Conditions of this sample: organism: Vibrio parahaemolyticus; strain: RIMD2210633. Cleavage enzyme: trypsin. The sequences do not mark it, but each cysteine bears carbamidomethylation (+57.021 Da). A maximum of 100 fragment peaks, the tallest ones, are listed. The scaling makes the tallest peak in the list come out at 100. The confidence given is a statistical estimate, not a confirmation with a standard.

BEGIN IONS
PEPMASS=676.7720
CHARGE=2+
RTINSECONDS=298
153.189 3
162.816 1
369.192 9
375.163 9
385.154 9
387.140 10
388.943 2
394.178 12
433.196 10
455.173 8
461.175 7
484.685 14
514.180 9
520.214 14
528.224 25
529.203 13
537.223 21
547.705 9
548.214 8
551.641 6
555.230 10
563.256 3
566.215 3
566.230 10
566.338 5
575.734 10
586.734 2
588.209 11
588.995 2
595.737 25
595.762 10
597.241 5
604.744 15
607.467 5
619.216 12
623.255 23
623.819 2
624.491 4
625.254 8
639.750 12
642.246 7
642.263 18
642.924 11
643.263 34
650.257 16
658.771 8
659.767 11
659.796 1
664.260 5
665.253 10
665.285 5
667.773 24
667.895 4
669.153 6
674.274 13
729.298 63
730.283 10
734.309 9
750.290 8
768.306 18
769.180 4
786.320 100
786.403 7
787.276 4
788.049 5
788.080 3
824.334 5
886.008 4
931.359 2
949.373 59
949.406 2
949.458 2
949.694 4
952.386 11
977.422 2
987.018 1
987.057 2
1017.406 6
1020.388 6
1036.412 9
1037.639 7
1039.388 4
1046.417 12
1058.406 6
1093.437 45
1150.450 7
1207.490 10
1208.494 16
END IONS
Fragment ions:
* 529.203 = b4
* 623.255 = y6
* 625.254 = b5-H2O
* 643.263 = b5
* 667.773 = precursor-H2O^2
* 730.283 = b6
* 824.334 = y8
* 1058.406 = y10
Putative peptide: M[Oxidation]FSFNSSCSGNV
Match probability: 90%
Close rivals: none
Mods: oxidation on M1
Chemical formula: C55H81N15O21S2
Calculated monoisotopic mass: 1351.5173 Da
Mass error: +9.0 ppm
Precursor neutral mass: 1351.529 Da